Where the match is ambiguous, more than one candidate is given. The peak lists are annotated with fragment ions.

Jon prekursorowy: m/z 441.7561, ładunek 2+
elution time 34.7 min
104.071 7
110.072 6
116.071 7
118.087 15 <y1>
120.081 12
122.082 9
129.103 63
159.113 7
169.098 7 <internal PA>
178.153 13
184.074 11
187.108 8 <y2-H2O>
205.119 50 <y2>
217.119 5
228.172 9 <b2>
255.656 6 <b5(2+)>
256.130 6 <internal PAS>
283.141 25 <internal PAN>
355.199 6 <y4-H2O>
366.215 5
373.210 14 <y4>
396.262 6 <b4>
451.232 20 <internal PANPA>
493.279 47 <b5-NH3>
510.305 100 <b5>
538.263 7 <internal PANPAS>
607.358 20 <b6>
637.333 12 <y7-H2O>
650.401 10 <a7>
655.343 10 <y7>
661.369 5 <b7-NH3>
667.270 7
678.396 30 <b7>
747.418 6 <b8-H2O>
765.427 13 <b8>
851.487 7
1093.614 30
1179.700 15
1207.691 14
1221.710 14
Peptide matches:
#1 KVPANPASV, confident, 99%
PTMs: none | Precursor mass error: +0.7 ppm | Matched intensity: 65% | Protein match: Mitochondrial antiviral-signaling protein (MAVS, Q7Z434) | Location: 311-319 | Taxon: Homo sapiens | Residues whose order the peaks leave open: K1-V2, P3-A4

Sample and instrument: Taxon: Homo sapiens. Sample details: strain: HCT116; material: colon cancer cells. No protease step here; the peptides were measured undigested. Run on Orbitrap Fusion Lumos.